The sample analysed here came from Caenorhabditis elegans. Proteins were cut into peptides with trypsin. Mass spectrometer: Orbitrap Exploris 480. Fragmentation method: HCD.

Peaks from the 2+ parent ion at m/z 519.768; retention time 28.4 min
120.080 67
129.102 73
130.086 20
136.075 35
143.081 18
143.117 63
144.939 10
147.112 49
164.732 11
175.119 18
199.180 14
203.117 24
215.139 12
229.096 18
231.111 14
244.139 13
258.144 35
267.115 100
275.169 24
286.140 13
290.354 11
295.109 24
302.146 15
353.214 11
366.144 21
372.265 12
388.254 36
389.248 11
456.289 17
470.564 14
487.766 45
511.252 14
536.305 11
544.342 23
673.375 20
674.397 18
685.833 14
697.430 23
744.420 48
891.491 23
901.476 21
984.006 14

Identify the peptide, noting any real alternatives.
  M(ox)FAEGVLQK (prob. 0.99)

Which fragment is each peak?
  267.115 a2
  129.102 y1-H2O
  120.080 immonium F
  147.112 y1
  744.420 y7
  487.766 precursor-CH4SO 2+
  388.254 y3
  258.144 y2-NH3
  275.169 y2
  295.109 b2
  891.491 y8
  544.342 y5
  366.144 b3
  130.086 y1-NH3
  673.375 y6
  302.146 b3-CH4SO
  231.111 b2-CH4SO
  511.252 precursor-NH3 2+
  286.140 int(EGV)

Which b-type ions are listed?
b2 and b3.

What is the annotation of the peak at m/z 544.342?
Peak at m/z 544.342, assigned y5: the last 5 residues (GVLQK), charge 1+.

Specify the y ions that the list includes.
y1, y2, y3, y5, y6, y7 and y8.